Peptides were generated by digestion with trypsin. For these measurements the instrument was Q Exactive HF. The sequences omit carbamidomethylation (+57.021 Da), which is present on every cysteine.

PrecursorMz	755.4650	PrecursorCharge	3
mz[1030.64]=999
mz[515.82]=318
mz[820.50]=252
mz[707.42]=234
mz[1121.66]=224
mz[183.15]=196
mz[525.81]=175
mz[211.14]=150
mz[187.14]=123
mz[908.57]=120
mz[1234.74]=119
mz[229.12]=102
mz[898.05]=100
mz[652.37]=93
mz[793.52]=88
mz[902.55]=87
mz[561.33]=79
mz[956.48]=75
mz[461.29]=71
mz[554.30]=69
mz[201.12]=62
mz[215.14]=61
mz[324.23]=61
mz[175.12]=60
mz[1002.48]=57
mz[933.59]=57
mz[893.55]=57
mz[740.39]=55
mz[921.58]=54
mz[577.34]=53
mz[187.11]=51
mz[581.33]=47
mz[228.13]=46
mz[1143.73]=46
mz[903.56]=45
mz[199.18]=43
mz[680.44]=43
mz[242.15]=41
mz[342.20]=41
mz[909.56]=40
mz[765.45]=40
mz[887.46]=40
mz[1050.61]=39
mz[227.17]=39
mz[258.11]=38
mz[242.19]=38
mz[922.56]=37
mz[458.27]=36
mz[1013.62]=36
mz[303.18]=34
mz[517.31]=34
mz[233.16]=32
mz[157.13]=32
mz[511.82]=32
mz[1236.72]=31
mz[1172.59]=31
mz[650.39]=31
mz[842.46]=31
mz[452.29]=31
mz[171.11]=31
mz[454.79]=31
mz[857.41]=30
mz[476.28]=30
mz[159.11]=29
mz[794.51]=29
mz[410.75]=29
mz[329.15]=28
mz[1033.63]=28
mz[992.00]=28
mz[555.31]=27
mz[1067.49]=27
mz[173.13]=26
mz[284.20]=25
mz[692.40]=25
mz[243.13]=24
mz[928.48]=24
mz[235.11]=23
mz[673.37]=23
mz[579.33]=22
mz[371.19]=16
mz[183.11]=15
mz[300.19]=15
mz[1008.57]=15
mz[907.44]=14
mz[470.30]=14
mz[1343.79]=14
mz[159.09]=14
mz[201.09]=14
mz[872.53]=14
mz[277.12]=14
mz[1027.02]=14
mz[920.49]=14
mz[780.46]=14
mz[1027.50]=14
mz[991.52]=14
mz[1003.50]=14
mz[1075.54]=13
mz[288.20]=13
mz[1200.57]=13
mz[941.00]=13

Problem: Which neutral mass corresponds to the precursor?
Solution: It comes to 2263.373 Da, via (m/z − 1.00728) × 3.

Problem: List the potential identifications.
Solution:
* IDLKPILQEAIPILGSFLRK, almost certain

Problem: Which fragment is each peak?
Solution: y5 = 650.39; y6 = 707.42; y7 = 820.50; y7^2 = 410.75; y8 = 933.59; y9 = 1030.64; y9^2 = 515.82; y10 = 1143.73; y12 = 1343.79; y16^2 = 898.05; b2 = 229.12; b3 = 342.20; b4 = 470.30; b6 = 680.44; b7 = 793.52; b8 = 921.58; b8^2 = 461.29; b9 = 1050.61; b9^2 = 525.81; b10 = 1121.66; b10^2 = 561.33; b11 = 1234.74; y9-17 = 1013.62; b4-18 = 452.29; b8-18 = 903.56; a2 = 201.12; int(LG) = 171.11; int(PI-28) = 183.15; int(IL-28) = 199.18; int(EA) = 201.09; int(PI) = 211.14; int(IL) = 227.17; int(SF) = 235.11; int(LQ) = 242.15; int(LK) = 242.19; int(QE) = 258.11; int(ILG) = 284.20; int(PIL) = 324.23; int(QEA) = 329.15; int(LQE) = 371.19; int(PILQE) = 581.33; int(PILQEA) = 652.37